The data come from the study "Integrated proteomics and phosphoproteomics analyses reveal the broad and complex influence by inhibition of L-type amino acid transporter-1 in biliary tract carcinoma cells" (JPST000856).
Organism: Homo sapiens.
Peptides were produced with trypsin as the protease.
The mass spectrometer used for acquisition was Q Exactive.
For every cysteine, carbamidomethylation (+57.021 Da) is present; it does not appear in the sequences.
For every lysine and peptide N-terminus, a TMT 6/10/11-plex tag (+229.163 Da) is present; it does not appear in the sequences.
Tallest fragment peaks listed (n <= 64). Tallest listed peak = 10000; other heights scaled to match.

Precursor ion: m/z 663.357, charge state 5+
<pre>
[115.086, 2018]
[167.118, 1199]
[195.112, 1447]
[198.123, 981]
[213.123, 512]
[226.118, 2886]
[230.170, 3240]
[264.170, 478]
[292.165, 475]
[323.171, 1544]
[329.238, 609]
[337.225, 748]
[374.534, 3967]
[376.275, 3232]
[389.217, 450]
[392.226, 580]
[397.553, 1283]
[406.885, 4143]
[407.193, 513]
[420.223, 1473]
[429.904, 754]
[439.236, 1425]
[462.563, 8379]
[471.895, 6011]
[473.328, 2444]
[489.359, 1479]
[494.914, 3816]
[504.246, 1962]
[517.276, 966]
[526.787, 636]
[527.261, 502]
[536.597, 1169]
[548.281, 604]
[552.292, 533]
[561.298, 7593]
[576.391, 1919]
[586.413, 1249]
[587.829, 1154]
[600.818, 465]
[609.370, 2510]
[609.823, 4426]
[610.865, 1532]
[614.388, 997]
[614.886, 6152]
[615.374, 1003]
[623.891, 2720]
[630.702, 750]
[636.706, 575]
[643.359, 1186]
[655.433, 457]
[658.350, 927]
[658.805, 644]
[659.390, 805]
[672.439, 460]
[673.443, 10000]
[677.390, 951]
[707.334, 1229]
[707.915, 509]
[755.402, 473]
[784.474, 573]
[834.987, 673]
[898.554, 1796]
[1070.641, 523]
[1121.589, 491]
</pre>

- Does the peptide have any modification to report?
  Yes, it carries phosphorylation on S8.

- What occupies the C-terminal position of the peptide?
  K = lysine.

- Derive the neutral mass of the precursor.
  Subtract 1.00728 from the m/z and multiply the result by 5: 3311.749 Da.

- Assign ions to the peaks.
  376.275 y_1 | 489.359 y_2 | 576.391 y_3 | 673.443 y_4 | 337.225 y_4++ | 898.554 y_6 | 610.865 y_9++ | 659.390 y_10++ | 707.915 y_11++ | 329.238 b_1 | 526.787 b_7++ | 407.193 b_8+++ | 707.334 b_10++ | 471.895 b_10+++ | 504.246 b_11+++ | 536.597 b_12+++ | 655.433 y_4-H2O | 784.474 y_5-NH3 | 1121.589 b_8-H3PO4 | 561.298 b_8-H3PO4++ | 609.823 b_9-H3PO4++ | 658.350 b_10-H3PO4++ | 755.402 b_12-H3PO4++ | 167.118 internal PP-CO | 195.112 internal PP | 198.123 internal PQ-CO | 226.118 internal PQ | 292.165 internal PPP | 323.171 internal PPQ | 389.217 internal PPPP | 420.223 internal PPPQ | 517.276 internal PPPPQ | 548.281 internal PPQPQ | 230.170 whole tag

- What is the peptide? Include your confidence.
  VISHDRDS(+79.97)PPPPPPPPPPPQPQPSLK (prob. 90%); or VIS(+79.97)HDRDSPPPPPPPPPPPQPQPSLK (prob. 5%)
These differ only in where the modification sits.

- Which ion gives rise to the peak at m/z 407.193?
  m/z 407.193 represents b_8+++, namely the first 8 residues (VISHDRDS), charge 3+.

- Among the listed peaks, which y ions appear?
  y1, y2, y3, y4, y6, y9, y10 and y11.

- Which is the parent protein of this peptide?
  Protein virilizer homolog (VIRMA, Q69YN4), residues 131 to 156.